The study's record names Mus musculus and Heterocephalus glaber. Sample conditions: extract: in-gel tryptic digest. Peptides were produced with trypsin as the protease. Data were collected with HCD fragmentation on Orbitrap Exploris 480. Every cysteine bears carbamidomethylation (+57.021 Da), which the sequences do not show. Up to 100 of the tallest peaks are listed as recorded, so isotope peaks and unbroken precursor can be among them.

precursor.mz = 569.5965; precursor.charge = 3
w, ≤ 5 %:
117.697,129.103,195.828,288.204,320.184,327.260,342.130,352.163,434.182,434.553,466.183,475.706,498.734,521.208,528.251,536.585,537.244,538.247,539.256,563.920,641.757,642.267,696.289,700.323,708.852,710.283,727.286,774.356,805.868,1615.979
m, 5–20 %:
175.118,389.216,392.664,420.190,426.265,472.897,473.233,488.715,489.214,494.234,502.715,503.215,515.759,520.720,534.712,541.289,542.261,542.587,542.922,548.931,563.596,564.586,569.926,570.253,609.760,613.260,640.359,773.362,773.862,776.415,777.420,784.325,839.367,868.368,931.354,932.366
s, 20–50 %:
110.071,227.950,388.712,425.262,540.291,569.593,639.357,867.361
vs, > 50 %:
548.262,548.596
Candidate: PEDRDNGM[Oxidation]HVDHLR
Certainty: secure
Also possible: -
Mods: oxidation on M8
Calculated monoisotopic mass: 1705.7591 Da
Cleavages seen: 11 of 13
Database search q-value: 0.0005
Measured neutral mass: 1705.768 Da
Termini: one end was not made by the enzyme
Residues the ladder does not order: E2-D3, R4-D5
Peak identities:
- 110.071: Imm-H
- 175.118: y1
- 288.204: y2
- 320.184: y5²⁺
- 342.130: b3
- 352.163: internal HVD
- 388.712: y6²⁺
- 389.216: y6²⁺ 13C
- 392.664: b7²⁺
- 425.262: y3
- 426.265: y3 13C
- 466.183: b8²⁺
- 534.712: b9²⁺
- 537.244: y13³⁺
- 539.256: y9-NH3²⁺
- 540.291: y4
- 541.289: y4 13C
- 548.262: parent-CH4SO³⁺
- 548.596: parent-CH4SO³⁺ 13C
- 548.931: parent-CH4SO³⁺ 13C2
- 563.596: parent-H2O³⁺
- 563.920: parent-NH3³⁺
- 569.593: parent³⁺
- 569.926: parent³⁺ 13C
- 613.260: b5
- 639.357: y5
- 640.359: y5 13C
- 641.757: b11²⁺
- 710.283: b12²⁺
- 727.286: b6
- 776.415: y6
- 777.420: y6 13C
- 784.325: b7
- 867.361: b8-CH4SO
- 868.368: b8-CH4SO 13C
- 931.354: b8